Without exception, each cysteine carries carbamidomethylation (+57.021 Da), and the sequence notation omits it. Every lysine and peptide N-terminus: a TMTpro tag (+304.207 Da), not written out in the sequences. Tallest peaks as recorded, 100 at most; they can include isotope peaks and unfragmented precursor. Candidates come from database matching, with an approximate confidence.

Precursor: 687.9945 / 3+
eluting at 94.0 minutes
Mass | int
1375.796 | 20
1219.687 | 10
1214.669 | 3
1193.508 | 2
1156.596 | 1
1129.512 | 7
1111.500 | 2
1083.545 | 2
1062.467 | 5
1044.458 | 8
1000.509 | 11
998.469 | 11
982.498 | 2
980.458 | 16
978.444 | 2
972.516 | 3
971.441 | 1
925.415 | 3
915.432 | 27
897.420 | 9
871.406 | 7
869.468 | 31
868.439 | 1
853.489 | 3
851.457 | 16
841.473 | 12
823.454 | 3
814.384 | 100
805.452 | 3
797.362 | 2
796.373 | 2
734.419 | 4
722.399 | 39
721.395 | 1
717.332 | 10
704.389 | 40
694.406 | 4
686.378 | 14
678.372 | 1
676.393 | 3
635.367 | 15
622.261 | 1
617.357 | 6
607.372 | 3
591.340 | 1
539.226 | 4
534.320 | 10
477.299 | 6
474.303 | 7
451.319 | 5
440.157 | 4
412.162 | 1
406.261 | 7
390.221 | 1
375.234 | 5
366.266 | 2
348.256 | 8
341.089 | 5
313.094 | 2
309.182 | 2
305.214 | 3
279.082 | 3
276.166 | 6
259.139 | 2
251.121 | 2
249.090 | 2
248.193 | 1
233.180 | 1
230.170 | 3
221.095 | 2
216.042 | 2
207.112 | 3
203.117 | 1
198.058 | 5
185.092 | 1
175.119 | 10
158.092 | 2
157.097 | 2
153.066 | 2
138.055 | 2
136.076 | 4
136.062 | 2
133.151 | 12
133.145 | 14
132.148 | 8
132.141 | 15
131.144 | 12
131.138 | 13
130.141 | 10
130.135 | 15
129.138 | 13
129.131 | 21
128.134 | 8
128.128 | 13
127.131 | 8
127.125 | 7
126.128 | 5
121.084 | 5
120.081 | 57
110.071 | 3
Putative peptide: TAGTSFMM(ox)TPY(ph)VVTR
Estimated probability: 99%
Also possible: -
Modified residues: oxidation on M8 and phosphorylation on Y11; Chemical formula: C81[13C]7H142N19[15N]2O29PS2; Error: -1.0 ppm; Explained intensity: 82%; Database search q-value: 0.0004; Measured neutral mass: 2060.962 Da; Order not shown by the fragments: none
Labelled peaks: 120.081 [imm(F)], 121.084 [imm(F) isotope], 126.128 [tag reporter], 127.125 [tag reporter], 127.131 [tag reporter], 128.128 [tag reporter], 128.134 [tag reporter], 129.131 [tag reporter], 129.138 [tag reporter], 130.135 [tag reporter], 130.141 [tag reporter], 131.138 [tag reporter], 131.144 [tag reporter], 132.141 [tag reporter], 132.148 [tag reporter], 133.145 [tag reporter], 133.151 [tag reporter], 136.076 [imm(Y)], 158.092 [y1-17], 175.119 [y1], 216.042 [imm(Y(ph))], 221.095 [M(ox)T-28 internal], 249.090 [M(ox)T internal], 259.139 [y2-17], 276.166 [y2], 279.082 [MM(ox) internal], 305.214 [cleaved tag], 313.094 [PY(ph)-28 internal], 341.089 [PY(ph) internal], 375.234 [y3], 406.261 [b1], 440.157 [PY(ph)V internal], 474.303 [y4], 477.299 [b2], 534.320 [b3], 539.226 [PY(ph)VV internal], 607.372 [a4], 617.357 [b4-18], 635.367 [b4], 694.406 [a5], 704.389 [b5-18], 717.332 [y5], 722.399 [b5], 796.373 [y6-18], 797.362 [y6-17], 814.384 [y6], 841.473 [a6], 851.457 [b6-18], 869.468 [b6], 897.420 [y7-18], 915.432 [y7], 972.516 [a7], 982.498 [b7-18], 998.469 [y8-64], 1000.509 [b7], 1044.458 [y8-18], 1062.467 [y8], 1083.545 [b8-64], 1129.512 [y9-64], 1193.508 [y9]

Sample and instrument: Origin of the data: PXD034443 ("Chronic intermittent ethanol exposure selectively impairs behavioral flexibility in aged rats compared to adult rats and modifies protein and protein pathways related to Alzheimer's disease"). The biological source of the sample is Rattus norvegicus. Experimental condition: material: hippocampus; time: aged (70 weeks old at start); extract: phosphopeptide enrichment; tmt mix: ethanol gavage and water gavage rats; fraction: 4. The enzyme used for digestion was trypsin. The instrument was Q Exactive HF.